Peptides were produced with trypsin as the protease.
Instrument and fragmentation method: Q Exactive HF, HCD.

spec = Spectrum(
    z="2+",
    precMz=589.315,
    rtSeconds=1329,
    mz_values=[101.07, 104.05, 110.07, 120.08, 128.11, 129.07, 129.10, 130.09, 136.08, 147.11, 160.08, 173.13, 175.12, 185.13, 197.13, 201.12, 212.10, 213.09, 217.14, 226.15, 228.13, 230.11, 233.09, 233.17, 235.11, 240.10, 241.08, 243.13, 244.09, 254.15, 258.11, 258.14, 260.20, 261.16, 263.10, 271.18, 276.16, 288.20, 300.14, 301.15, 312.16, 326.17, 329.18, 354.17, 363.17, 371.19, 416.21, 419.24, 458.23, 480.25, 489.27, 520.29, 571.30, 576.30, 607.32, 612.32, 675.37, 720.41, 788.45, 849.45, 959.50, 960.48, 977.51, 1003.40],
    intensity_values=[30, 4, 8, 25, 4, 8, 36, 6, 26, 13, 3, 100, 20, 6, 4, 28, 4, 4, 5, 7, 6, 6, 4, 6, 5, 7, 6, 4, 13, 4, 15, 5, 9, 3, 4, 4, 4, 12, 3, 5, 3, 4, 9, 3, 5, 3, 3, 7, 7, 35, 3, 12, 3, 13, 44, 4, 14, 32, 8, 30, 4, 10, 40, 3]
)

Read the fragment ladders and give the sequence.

The precursor is at m/z 589.315, its charge is 2+, and its neutral mass is 1176.615 Da.

With water plus a proton (19.018) as the starting point, the y ladder from the C-terminus reads:
y1 175.12: +156.10 = R
y2 288.20: +113.08 = L/I
y3 419.24: +131.04 = M
y4 520.29: +101.05 = T
y5 607.32: +87.03 = S
y6 720.41: +113.09 = L/I
y7 849.45: +129.04 = E
y8 977.51: +128.06 = Q
From: last y ion; to: whole peptide (MH+); difference: 200.11 = a gap (could be L/I + S, or T + V, in either order)

The b-ion series, read from the N-terminus, with a start of 1.007 (one proton):
b2 201.12: +200.11 = a gap (could be L/I + S, or T + V, in either order)
b3 329.18: +128.06 = Q
b4 458.23: +129.05 = E

What the steps support is [200.11]QELSTMLR; they leave the rest open. Read L as L or I.

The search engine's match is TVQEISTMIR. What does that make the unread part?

200.11 Da is TV, whose residues add up to 200.116.
The peptide's calculated mass is 1176.617 Da.

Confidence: 0.99
Peak identities:
ion	m/z
Imm-Q	101.07
Imm-M	104.05
a2	173.13
y1	175.12
b2	201.12
int(VQ)	228.13
int(QE-CO)	230.11
int(TM)	233.09
int(QE-H2O)	240.10
int(EI)	243.13
int(QE)	258.11
y2-NH3	271.18
y2	288.20
b3-NH3	312.16
b3	329.18
int(QEI)	371.19
y3	419.24
b4	458.23
y8-H2O(2+)	480.25
y4	520.29
y5	607.32
y6	720.41
y7	849.45
y8-H2O	959.50
y8-NH3	960.48
y8	977.51